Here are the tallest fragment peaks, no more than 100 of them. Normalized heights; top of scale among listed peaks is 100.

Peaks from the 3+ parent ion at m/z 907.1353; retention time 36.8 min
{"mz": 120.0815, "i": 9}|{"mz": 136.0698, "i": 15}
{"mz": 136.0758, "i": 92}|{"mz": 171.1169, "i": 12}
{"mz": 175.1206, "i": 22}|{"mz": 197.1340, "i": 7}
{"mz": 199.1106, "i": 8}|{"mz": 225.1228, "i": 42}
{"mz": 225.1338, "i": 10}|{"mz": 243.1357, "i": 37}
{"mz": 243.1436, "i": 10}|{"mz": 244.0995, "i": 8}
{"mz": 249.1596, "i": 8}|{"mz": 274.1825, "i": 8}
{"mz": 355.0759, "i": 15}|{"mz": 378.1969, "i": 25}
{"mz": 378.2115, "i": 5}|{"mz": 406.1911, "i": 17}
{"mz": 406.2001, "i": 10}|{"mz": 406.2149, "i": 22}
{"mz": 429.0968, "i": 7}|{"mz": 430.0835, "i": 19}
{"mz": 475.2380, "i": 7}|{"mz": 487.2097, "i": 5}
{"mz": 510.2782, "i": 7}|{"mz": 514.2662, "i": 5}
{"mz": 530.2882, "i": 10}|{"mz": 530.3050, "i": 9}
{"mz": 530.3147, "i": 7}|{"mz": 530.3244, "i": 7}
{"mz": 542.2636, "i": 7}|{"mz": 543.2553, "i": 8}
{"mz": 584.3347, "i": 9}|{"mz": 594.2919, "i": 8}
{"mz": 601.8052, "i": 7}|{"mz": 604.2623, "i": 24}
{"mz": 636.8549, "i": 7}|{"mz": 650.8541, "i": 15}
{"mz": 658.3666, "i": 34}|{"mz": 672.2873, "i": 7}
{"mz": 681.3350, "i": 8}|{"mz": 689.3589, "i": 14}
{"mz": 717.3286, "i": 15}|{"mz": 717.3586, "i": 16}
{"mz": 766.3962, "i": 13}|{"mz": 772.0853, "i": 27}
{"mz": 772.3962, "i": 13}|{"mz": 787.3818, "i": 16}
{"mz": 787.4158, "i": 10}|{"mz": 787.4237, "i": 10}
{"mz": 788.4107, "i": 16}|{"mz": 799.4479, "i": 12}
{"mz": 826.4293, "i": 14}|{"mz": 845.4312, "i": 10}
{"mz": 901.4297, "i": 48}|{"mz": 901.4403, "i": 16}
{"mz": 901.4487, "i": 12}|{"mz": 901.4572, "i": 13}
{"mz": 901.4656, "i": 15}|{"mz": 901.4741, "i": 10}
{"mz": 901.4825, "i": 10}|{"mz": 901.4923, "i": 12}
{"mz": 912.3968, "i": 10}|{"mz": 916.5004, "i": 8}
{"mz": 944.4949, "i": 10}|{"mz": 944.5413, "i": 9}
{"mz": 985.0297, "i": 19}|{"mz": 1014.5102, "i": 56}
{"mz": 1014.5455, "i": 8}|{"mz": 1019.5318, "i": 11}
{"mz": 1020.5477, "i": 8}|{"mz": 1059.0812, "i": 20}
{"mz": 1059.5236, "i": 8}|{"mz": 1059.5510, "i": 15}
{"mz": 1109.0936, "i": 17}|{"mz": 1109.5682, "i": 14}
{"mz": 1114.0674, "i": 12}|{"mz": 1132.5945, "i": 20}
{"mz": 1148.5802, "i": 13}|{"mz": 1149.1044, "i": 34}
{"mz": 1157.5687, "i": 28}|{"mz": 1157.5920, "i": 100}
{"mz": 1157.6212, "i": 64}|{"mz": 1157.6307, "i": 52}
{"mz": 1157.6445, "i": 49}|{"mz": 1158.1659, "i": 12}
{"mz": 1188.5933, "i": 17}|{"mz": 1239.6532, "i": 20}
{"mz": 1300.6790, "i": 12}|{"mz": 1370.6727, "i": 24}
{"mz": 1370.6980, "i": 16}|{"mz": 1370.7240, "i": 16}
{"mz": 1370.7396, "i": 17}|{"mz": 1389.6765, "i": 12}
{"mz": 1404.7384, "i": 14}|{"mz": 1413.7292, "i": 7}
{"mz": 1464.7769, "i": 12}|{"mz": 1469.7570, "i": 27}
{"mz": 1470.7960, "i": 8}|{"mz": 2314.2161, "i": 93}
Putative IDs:
* [+42.0106]-SLYPTFEELKVDQLLNEQNAAVR 99%
PTMs: acetylation on the N-terminus
Chemical formula: C121H191N31O40
Calculated monoisotopic mass: 2718.3865 Da
Intensity explained: 43%
Backbone bonds with an ion: 15 of 22
From protein: PDZ/DHR/GLGF domain protein (X801_00419, A0A1S8XAB9)
Residues: 2-24
Precursor neutral mass: 2718.384 Da
Stretches of unproven order: S1-L2, T5-F6, E7-L9, Q13-L14, N19-A21
Fragment annotation:
- 120.0815: imm F
- 136.0758: imm Y
- 175.1206: y1
- 225.1228: b2-H2O
- 243.1357: b2
- 274.1825: y2
- 378.1969: a3
- 406.2001: b3
- 530.3050: y5
- 604.2623: internal PTFEE
- 658.3666: y6
- 717.3586: internal PTFEEL
- 772.0853: y20+++
- 787.4158: y7
- 788.4107: b13-NH3++
- 799.4479: y14++
- 826.4293: y21+++
- 901.4487: y8
- 901.4572: p-NH3+++
- 901.4656: b15-NH3++
- 985.0297: y17++
- 1014.5455: y9
- 1109.0936: y19++
- 1148.5802: y20-H2O++
- 1149.1044: y20-NH3++
- 1157.5920: y20++
- 1370.6980: y12
- 1464.7769: b12
- 1469.7570: y13
- 2314.2161: y20

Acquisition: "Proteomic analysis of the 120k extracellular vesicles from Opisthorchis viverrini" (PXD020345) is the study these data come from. Material from Opisthorchis viverrini was analysed. Sample details: material: 120k extracellular vesicles from adult worm excretory/secretory products; medium: RPMI 1640 with 1% glucose; extract: intravesicular cargo proteins (sonication release); fraction: gel slice 1. The peptides result from digestion with trypsin. MS used: TripleTOF 6600.